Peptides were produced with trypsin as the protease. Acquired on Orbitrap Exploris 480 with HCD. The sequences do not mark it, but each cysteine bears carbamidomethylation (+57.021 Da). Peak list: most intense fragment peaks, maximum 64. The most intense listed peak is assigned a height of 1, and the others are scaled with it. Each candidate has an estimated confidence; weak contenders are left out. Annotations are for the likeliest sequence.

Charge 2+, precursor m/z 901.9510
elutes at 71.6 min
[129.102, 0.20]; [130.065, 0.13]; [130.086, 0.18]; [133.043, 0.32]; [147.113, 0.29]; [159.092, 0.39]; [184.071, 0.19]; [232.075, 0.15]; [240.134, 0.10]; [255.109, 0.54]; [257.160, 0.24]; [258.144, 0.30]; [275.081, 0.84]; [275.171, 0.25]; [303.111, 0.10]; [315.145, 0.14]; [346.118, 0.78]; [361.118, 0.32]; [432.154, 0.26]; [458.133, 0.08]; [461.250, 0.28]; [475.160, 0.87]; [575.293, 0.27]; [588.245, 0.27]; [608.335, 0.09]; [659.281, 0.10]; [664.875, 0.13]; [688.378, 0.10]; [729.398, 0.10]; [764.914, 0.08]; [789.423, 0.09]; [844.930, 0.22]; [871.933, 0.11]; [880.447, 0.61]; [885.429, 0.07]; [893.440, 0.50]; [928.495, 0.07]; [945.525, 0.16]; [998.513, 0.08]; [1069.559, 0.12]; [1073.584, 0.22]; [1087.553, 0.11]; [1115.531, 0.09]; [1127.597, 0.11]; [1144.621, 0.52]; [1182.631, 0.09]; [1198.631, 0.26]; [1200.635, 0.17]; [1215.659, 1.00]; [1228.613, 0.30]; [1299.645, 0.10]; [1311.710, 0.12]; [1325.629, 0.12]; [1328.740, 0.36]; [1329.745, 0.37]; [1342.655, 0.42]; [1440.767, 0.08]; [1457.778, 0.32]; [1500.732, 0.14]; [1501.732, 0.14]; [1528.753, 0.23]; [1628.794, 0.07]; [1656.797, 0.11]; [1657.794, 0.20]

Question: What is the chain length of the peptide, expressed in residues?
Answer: Number of residues: 15.

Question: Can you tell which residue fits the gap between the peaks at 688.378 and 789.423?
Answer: The spacing comes out at 101.045. That corresponds to threonine (T), residue mass 101.048.

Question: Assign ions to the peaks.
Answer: {"y1 +K": 147.113, "y2 +Q": 275.171, "y3 +W": 461.250, "y4 +N": 575.293, "y5 +I": 688.378, "y6 +T": 789.423, "y7 +R": 945.525, "y8 +Q": 1073.584, "y9 +A": 1144.621, "y10 +A": 1215.659, "y10++": 608.335, "y11 +I": 1328.740, "y11++": 664.875, "y12 +E": 1457.778, "y12++": 729.398, "y13++ +A": 764.914, "y14++ +C": 844.930, "b2 +(+43.01)-AC": 275.081, "b3 +A": 346.118, "b4 +E": 475.160, "b5 +I": 588.245, "b6 +A": 659.281, "b10": 1115.531, "b11 +I": 1228.613, "b12 +N": 1342.655, "b14 +WQ": 1656.797, "y1-H2O": 129.102, "y1-NH3": 130.086, "y2-H2O": 257.160, "y2-NH3": 258.144, "y7-NH3": 928.495, "y9-NH3": 1127.597, "y10-NH3": 1198.631, "y11-NH3": 1311.710, "y12-NH3": 1440.767, "b12-NH3": 1325.629, "a14": 1628.794, "prec-NH3++": 893.440, "internal CA": 232.075, "internal WQ": 315.145, "internal CAE": 361.118, "C(cam) immonium": 133.043, "W immonium": 159.092, "y11 M+1": 1329.745, "b14 M+1": 1657.794}

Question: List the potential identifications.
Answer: {"(+43.01)-ACAEIAAQRTINWQK": 0.90}

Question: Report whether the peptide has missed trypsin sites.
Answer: Count: 1. Location: after R9.

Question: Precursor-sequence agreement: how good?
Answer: Theory gives m/z 901.9520; the error is then -1.1 ppm.

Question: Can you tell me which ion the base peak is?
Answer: The peak at m/z 1215.659 comes from y10, that is, the last 10 residues (AAQRTINWQK), charge 1+.

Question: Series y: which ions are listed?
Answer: y1, y2, y3, y4, y5, y6, y7, y8, y9, y10, y11, y12, y13 and y14.